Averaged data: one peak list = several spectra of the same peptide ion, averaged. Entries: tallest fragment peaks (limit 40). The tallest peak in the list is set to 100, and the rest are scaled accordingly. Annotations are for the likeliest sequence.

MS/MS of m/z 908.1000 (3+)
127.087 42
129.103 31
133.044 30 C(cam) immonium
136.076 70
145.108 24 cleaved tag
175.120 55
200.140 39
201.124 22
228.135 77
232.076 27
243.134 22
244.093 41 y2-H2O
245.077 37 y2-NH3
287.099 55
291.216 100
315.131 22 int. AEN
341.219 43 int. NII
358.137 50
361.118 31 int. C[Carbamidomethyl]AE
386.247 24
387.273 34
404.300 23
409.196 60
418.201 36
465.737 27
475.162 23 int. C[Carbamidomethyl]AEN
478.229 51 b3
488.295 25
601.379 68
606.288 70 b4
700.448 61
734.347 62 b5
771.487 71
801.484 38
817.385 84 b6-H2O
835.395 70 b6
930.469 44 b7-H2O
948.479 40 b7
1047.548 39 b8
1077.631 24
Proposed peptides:
1. [iTRAQ4plex]-MMAQQTIVC[Carbamidomethyl]AENIILNLEEDNE (confidence 90%)
Modifications: an iTRAQ 4-plex tag on the N-terminus and carbamidomethylation on C9
Elemental formula: C110[13C]3H188N29[15N]O41S3
Share of listed intensity explained: 40%
Bonds covered: 6 of 21

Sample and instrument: Origin (species): Plasmodium falciparum. Fragmentation by HCD.